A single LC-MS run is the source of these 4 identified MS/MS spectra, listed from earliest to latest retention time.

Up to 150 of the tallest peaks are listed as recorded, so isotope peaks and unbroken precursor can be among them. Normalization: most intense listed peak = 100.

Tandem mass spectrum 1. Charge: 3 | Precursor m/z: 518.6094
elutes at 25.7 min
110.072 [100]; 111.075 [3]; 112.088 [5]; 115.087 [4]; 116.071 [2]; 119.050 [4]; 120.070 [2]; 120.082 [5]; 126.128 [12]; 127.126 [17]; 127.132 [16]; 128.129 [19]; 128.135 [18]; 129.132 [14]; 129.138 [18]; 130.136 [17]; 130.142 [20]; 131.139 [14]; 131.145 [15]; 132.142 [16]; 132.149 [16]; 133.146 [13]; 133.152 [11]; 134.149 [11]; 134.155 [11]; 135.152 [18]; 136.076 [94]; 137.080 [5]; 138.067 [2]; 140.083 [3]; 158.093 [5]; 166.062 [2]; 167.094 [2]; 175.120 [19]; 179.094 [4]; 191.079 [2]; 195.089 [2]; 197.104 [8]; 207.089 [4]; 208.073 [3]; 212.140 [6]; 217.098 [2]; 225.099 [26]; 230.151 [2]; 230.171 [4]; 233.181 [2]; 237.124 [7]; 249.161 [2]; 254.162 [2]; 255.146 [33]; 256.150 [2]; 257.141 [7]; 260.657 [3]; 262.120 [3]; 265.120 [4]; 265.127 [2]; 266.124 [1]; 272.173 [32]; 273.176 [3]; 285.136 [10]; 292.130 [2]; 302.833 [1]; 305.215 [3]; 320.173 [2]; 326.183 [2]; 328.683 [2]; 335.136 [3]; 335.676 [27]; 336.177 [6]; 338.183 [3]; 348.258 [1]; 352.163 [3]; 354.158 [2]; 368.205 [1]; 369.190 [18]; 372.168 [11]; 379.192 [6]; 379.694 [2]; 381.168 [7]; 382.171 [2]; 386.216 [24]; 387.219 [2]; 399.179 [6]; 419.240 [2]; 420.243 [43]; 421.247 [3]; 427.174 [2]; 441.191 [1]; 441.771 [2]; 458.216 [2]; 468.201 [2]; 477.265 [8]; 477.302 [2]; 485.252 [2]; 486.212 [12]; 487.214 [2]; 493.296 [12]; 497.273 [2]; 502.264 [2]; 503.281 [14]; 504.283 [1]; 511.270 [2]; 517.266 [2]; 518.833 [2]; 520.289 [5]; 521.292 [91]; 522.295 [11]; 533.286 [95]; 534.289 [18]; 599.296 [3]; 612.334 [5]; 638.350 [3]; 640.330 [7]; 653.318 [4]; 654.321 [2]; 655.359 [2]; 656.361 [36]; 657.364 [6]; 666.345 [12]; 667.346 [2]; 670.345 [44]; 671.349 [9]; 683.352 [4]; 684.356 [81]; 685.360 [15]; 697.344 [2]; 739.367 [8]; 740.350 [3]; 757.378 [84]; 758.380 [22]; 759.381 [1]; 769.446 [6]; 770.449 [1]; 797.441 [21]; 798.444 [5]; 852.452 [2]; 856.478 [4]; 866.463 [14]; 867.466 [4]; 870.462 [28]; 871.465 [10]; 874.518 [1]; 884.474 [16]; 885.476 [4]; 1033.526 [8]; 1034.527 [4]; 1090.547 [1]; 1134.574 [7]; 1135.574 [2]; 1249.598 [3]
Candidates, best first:
#1 (+304.21)-DTYLSHFNPR (confidence 99%)
Formula: C64[13C]7H105N17[15N]2O20
Cleavages seen: 9 of 9
Species: Mus musculus
Measured neutral mass: 1552.806 Da
Fragment assignments: Imm-H = 110.072, Imm-H M+1 = 111.075, Imm-R-NH3 = 112.088, Imm-F = 120.082, tag reporter = 126.128, tag reporter = 127.126, tag reporter = 127.132, tag reporter = 128.129, tag reporter = 128.135, tag reporter = 129.132, tag reporter = 129.138, tag reporter = 130.136, tag reporter = 130.142, tag reporter = 131.139, tag reporter = 131.145, tag reporter = 132.142, tag reporter = 132.149, tag reporter = 133.146, tag reporter = 133.152, tag reporter = 134.149, tag reporter = 134.155, tag reporter = 135.152, Imm-Y = 136.076, Imm-Y M+1 = 137.080, y1-NH3 = 158.093, y1 = 175.120, internal-SH-CO = 197.104, internal-SH-H2O = 207.089, internal-SH = 225.099, internal-TY-CO = 237.124, y2-H2O = 254.162, y2-NH3 = 255.146, y2-NH3 M+1 = 256.150, internal-HF-CO = 257.141, internal-FN = 262.120, internal-TY = 265.120, internal-TY M+1 = 266.124, y2 = 272.173, y2 M+1 = 273.176, internal-HF = 285.136, whole tag = 305.215, internal-LSH-H2O = 320.173, y5 2+ = 335.676, y5 2+ M+1 = 336.177, internal-LSH = 338.183, internal-SHF-H2O = 354.158, y3-H2O = 368.205, y3-NH3 = 369.190, internal-SHF = 372.168, y6 2+ = 379.192, y6 2+ M+1 = 379.694, y3 = 386.216, y3 M+1 = 387.219, internal-HFN = 399.179, b1 = 420.243, b1 M+1 = 421.247, internal-LSHF = 485.252, internal-SHFN = 486.212, internal-SHFN M+1 = 487.214, a2 = 493.296, b6-H2O 2+ = 502.264, b2-H2O = 503.281, b2-H2O M+1 = 504.283, b6 2+ = 511.270, b2 = 521.292, b2 M+1 = 522.295, y4 = 533.286, y4 M+1 = 534.289, y5-NH3 = 653.318, y5-NH3 M+1 = 654.321, a3 = 656.361, a3 M+1 = 657.364, b3-H2O = 666.345, b3-H2O M+1 = 667.346, y5 = 670.345, y5 M+1 = 671.349, b3 = 684.356, b3 M+1 = 685.360, y6-H2O = 739.367, y6-NH3 = 740.350, y6 = 757.378, y6 M+1 = 758.380, y6 M+2 = 759.381, a4 = 769.446, a4 M+1 = 770.449, b4 = 797.441, b4 M+1 = 798.444, y7-H2O = 852.452, a5 = 856.478, b5-H2O = 866.463, b5-H2O M+1 = 867.466, y7 = 870.462, y7 M+1 = 871.465, b5 = 884.474, b5 M+1 = 885.476, y8 = 1033.526, y8 M+1 = 1034.527, y9 = 1134.574, y9 M+1 = 1135.574

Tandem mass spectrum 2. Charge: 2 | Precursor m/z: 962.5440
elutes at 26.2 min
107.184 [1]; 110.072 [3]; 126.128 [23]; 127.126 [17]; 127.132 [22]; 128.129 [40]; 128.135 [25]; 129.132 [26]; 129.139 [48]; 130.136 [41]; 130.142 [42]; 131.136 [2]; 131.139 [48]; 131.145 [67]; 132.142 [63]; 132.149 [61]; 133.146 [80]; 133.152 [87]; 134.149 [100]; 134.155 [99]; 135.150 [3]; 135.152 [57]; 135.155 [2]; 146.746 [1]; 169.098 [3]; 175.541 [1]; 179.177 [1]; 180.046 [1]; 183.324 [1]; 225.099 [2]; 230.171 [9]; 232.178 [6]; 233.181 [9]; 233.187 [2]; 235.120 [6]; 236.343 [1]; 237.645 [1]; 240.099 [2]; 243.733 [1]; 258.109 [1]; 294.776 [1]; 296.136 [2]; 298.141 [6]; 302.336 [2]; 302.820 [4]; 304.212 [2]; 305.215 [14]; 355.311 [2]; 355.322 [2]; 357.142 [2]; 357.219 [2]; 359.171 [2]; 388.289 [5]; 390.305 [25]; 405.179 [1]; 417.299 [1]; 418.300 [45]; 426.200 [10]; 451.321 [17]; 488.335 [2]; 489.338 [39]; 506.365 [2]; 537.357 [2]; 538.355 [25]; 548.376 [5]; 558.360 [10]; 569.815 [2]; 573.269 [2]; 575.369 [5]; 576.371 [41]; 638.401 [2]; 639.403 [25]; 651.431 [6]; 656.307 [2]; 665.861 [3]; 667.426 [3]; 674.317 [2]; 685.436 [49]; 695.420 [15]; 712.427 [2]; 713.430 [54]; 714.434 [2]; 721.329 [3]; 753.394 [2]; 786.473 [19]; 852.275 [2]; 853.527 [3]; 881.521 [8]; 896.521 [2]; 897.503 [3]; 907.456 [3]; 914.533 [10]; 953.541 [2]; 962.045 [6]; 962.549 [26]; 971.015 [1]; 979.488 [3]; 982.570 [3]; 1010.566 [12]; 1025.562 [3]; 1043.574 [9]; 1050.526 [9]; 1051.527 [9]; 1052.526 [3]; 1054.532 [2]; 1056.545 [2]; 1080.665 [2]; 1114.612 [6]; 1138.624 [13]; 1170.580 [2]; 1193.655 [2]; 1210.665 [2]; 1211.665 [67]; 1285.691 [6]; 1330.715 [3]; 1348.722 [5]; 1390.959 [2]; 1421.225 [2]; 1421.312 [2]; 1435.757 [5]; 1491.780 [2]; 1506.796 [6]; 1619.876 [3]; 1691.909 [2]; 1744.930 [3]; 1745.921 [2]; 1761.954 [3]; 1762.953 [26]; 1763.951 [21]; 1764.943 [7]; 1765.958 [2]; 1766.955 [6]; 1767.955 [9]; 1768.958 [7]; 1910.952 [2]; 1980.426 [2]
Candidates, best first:
#1 (+304.21)-IASHPAEQFTSK(+304.21) (confidence 90%)
Formula: C74[13C]14H140N18[15N]4O25
Cleavages seen: 11 of 11
Species: Mus musculus
Measured neutral mass: 1923.073 Da
Fragment assignments: Imm-H = 110.072, tag reporter = 126.128, tag reporter = 127.126, tag reporter = 127.132, tag reporter = 128.129, tag reporter = 128.135, tag reporter = 129.132, tag reporter = 129.139, tag reporter = 130.136, tag reporter = 130.142, tag reporter = 131.136, tag reporter = 131.139, tag reporter = 131.145, tag reporter = 132.142, tag reporter = 132.149, tag reporter = 133.146, tag reporter = 133.152, tag reporter = 134.149, tag reporter = 134.155, tag reporter = 135.150, tag reporter = 135.152, tag reporter = 135.155, internal-PA = 169.098, internal-SH = 225.099, internal-HP = 235.120, internal-EQ-H2O = 240.099, internal-EQ = 258.109, internal-ASH = 296.136, internal-PAE = 298.141, whole tag = 305.215, a1 = 390.305, internal-EQF = 405.179, b1 = 418.300, internal-PAEQ = 426.200, y1 = 451.321, b2 = 489.338, y2 = 538.355, a3 = 548.376, b3-H2O = 558.360, b8 2+ = 569.815, internal-PAEQF = 573.269, b3 = 576.371, y3 = 639.403, y9-H2O 2+ = 665.861, internal-PAEQFT = 674.317, a4 = 685.436, b4-H2O = 695.420, b4 = 713.430, b4 M+1 = 714.434, y4 = 786.473, a6 = 853.527, b6 = 881.521, y5-H2O = 896.521, y5-NH3 = 897.503, y5 = 914.533, precursor-H2O 2+ = 953.541, precursor 2+ = 962.549, a7 = 982.570, b7 = 1010.566, y6-H2O = 1025.562, y6 = 1043.574, y7 = 1114.612, b8 = 1138.624, y8-H2O = 1193.655, y8 = 1211.665, b9 = 1285.691, y9-H2O = 1330.715, y9 = 1348.722, y10 = 1435.757, y11 = 1506.796

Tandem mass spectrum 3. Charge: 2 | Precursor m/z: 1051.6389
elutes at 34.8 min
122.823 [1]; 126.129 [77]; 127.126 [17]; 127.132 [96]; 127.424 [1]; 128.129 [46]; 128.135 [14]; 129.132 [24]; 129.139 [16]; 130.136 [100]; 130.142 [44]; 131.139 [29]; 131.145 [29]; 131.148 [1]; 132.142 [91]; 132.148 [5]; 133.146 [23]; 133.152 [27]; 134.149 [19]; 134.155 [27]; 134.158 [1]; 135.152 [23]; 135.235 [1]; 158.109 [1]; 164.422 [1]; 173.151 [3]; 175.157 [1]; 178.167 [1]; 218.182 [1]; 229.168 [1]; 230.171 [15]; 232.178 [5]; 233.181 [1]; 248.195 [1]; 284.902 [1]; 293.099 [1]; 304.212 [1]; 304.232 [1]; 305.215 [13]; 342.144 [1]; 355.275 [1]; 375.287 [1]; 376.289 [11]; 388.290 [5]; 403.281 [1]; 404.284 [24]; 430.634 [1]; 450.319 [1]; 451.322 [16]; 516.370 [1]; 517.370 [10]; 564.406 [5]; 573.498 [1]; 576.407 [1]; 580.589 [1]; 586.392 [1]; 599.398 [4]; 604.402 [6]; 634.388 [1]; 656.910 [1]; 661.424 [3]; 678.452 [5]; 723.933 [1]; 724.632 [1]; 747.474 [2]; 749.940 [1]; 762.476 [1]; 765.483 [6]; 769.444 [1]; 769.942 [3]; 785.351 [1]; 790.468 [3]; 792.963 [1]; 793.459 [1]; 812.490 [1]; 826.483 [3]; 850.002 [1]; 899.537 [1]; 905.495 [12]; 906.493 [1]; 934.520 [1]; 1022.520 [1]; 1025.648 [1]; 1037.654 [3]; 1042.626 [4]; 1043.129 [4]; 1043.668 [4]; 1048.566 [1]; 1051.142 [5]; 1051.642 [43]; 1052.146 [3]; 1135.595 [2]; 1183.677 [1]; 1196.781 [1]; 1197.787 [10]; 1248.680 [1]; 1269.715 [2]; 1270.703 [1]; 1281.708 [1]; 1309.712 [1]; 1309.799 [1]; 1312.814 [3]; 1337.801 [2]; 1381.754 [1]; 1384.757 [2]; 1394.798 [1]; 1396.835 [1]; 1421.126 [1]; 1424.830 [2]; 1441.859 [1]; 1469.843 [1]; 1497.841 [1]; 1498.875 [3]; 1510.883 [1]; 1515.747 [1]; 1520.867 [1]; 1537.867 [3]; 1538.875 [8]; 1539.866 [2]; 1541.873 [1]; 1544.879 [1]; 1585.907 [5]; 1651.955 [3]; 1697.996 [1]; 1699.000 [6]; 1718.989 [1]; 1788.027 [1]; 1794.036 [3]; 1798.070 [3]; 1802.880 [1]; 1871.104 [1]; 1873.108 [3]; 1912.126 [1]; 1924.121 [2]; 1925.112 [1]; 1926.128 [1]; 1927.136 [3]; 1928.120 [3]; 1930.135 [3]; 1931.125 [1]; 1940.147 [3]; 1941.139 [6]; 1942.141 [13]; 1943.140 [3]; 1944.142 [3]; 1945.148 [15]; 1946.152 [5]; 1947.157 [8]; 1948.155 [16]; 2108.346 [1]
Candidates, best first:
#1 (+304.21)-VLSGEDK(+304.21)SNIK(+304.21) (confidence 99%)
Formula: C74[13C]21H163N17[15N]6O28
Cleavages seen: 10 of 10
Measured neutral mass: 2101.263 Da
Fragment assignments: tag reporter = 126.129, tag reporter = 127.126, tag reporter = 127.132, tag reporter = 128.129, tag reporter = 128.135, tag reporter = 129.132, tag reporter = 129.139, tag reporter = 130.136, tag reporter = 130.142, tag reporter = 131.139, tag reporter = 131.145, tag reporter = 131.148, tag reporter = 132.142, tag reporter = 132.148, tag reporter = 133.146, tag reporter = 133.152, tag reporter = 134.149, tag reporter = 134.155, tag reporter = 134.158, tag reporter = 135.152, whole tag = 305.215, a1 = 376.289, b1 = 404.284, y1 = 451.322, b2 = 517.370, y2 = 564.406, a3 = 576.407, b3-H2O = 586.392, y5 2+ = 599.398, b3 = 604.402, internal-K(+304.21)SN = 634.388, y6 2+ = 656.910, b4 = 661.424, y3 = 678.452, y4-H2O = 747.474, y8 2+ = 749.940, a5 = 762.476, y4 = 765.483, b9 2+ = 769.942, b5 = 790.468, y9 2+ = 793.459, b10 2+ = 826.483, y10 2+ = 850.002, b6 = 905.495, b6 M+1 = 906.493, precursor-H2O 2+ = 1042.626, precursor-H2O 2+ M+1 = 1043.129, precursor 2+ = 1051.642, precursor 2+ M+1 = 1052.146, y5 = 1197.787, a7 = 1309.799, y6 = 1312.814, b7 = 1337.801, a8 = 1396.835, b8 = 1424.830, y7 = 1441.859, y8 = 1498.875, a9 = 1510.883, b9-H2O = 1520.867, b9 = 1538.875, b9 M+1 = 1539.866, y9 = 1585.907, b10 = 1651.955, y10 = 1699.000

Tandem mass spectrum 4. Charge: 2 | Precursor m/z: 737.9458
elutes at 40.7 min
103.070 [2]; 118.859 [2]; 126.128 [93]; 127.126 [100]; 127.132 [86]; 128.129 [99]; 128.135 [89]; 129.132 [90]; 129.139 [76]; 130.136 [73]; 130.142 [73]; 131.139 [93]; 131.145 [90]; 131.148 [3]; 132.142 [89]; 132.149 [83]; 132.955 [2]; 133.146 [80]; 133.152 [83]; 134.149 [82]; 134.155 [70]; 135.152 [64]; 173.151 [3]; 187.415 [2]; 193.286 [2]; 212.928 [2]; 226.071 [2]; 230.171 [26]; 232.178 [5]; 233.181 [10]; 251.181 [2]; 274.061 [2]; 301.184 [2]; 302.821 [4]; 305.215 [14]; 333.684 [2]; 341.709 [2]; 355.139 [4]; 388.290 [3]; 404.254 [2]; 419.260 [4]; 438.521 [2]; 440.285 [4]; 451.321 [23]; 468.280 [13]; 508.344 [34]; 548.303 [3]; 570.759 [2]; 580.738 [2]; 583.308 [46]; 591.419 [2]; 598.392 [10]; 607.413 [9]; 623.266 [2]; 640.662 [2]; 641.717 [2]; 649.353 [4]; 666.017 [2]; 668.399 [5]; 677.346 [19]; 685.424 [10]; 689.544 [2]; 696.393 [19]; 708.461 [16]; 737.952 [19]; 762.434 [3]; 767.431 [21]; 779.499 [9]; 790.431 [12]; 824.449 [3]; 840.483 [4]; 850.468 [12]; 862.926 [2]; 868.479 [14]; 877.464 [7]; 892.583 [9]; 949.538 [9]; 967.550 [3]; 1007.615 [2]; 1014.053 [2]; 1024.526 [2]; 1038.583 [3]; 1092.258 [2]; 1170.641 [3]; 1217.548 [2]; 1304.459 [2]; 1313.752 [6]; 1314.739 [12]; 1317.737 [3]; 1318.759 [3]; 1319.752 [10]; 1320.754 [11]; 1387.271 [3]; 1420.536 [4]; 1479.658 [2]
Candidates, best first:
#1 (+304.21)-YDLATVGK(+304.21) (confidence 99%)
Formula: C55[13C]14H113N11[15N]4O19
Cleavages seen: 7 of 7
Species: Mus musculus
Measured neutral mass: 1473.877 Da
Fragment assignments: tag reporter = 126.128, tag reporter = 127.126, tag reporter = 127.132, tag reporter = 128.129, tag reporter = 128.135, tag reporter = 129.132, tag reporter = 129.139, tag reporter = 130.136, tag reporter = 130.142, tag reporter = 131.139, tag reporter = 131.145, tag reporter = 131.148, tag reporter = 132.142, tag reporter = 132.149, tag reporter = 133.146, tag reporter = 133.152, tag reporter = 134.149, tag reporter = 134.155, tag reporter = 135.152, whole tag = 305.215, a1 = 440.285, y1 = 451.321, b1 = 468.280, y2 = 508.344, b2 = 583.308, y3 = 607.413, a3 = 668.399, b3 = 696.393, y4 = 708.461, b4 = 767.431, y5 = 779.499, a5 = 840.483, b5-H2O = 850.468, b5 = 868.479, y6 = 892.583, b6-H2O = 949.538, b6 = 967.550, y7 = 1007.615

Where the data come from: The sample material stems from Mus musculus. Sample conditions: run type: fraction series; material: white adipose tissue; fraction: basic pH reverse phase fraction 34. Proteolysis: trypsin. Instrument: Q Exactive HF (fragmentation by HCD).